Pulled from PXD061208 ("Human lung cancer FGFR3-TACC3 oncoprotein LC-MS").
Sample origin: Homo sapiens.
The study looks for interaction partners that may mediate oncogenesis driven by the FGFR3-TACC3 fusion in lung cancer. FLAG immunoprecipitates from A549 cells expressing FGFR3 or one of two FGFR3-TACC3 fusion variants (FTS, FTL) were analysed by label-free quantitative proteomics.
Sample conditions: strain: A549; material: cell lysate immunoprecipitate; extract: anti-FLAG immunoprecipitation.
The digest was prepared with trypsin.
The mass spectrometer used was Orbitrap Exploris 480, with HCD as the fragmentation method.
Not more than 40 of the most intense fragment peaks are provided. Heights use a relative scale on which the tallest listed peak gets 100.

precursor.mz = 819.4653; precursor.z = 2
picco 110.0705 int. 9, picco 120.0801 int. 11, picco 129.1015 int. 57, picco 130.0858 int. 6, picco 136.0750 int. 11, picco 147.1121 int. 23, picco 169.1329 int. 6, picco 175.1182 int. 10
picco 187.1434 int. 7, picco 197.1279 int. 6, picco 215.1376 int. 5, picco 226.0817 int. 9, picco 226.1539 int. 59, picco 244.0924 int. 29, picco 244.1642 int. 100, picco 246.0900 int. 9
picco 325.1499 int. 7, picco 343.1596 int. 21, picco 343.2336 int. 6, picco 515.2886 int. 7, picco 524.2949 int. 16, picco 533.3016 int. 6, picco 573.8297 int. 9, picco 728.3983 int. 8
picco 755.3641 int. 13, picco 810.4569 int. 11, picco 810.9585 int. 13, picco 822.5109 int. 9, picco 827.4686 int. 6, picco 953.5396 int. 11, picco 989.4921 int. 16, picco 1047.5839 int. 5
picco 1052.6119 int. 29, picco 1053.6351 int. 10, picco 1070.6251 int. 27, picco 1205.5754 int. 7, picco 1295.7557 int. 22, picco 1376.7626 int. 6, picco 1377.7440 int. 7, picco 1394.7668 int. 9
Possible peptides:
  QDVPKPVLTSVMVPK (0.99)
Mods: none; Monoisotopic mass: 1636.9222 Da; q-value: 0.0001; From protein: Death-inducer obliterator 1 (DIDO1, Q9BTC0); Species: Homo sapiens; Order taken from the database: Q1-D2, P4-K5, P6-S10, V11-M12
Peak identities:
129.1015 → y1-H2O
130.0858 → y1-NH3
147.1121 → y1
169.1329 → internal-VP-CO
187.1434 → internal-LT-CO
197.1279 → internal-VP
215.1376 → internal-LT
226.0817 → b2-H2O
226.1539 → y2-H2O
244.0924 → b2
244.1642 → y2
325.1499 → b3-H2O
343.1596 → b3
343.2336 → y3
524.2949 → b10-H2O++
533.3016 → b10++
573.8297 → b11-H2O++
810.4569 → p-H2O++
810.9585 → p-NH3++
1047.5839 → b10-H2O
1052.6119 → y10-H2O
1070.6251 → y10
1376.7626 → b13-H2O
1377.7440 → b13-NH3
1394.7668 → b13